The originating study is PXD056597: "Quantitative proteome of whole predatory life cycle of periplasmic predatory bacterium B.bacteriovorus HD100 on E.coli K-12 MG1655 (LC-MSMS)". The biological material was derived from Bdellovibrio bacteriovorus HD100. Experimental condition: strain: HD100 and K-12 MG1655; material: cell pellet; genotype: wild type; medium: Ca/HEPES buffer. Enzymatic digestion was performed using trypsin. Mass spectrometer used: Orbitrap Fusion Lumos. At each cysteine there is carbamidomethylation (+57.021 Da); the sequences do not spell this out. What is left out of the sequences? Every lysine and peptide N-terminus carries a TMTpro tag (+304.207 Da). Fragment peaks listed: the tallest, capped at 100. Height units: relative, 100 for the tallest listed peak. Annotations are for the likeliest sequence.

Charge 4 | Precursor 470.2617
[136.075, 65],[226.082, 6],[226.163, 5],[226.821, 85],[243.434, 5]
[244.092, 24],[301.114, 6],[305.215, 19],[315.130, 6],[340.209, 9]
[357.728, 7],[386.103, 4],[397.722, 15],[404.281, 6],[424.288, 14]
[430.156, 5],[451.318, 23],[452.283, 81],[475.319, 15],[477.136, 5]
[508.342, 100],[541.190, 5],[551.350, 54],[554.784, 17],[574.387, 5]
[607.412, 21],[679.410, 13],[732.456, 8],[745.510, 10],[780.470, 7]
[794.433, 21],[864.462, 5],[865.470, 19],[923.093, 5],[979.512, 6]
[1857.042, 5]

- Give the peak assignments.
  Y immonium (136.08) | y1²⁺ (226.16) | internal QD (244.09) | internal DAN (301.11) | tag ion (305.22) | internal QDA (315.13) | a1 (424.29) | internal DANE (430.16) | y1 (451.32) | b1 (452.28) | y2 (508.34) | b2 (551.35) | y3 (607.41) | b3 (679.41) | b4 (794.43) | b5 (865.47) | b6 (979.51)

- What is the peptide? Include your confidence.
  - FVQDANEYVGK (very strong, 99%)

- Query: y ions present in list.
  y1, y2 and y3.

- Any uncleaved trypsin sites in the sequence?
  It has none.

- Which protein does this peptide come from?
  30S ribosomal protein S1 (B9G79_12765, A0A1Z3NA98), residues 154 to 164.

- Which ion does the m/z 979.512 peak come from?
  You are looking at b6 at m/z 979.512, which corresponds to the first 6 residues (FVQDAN), charge 1+.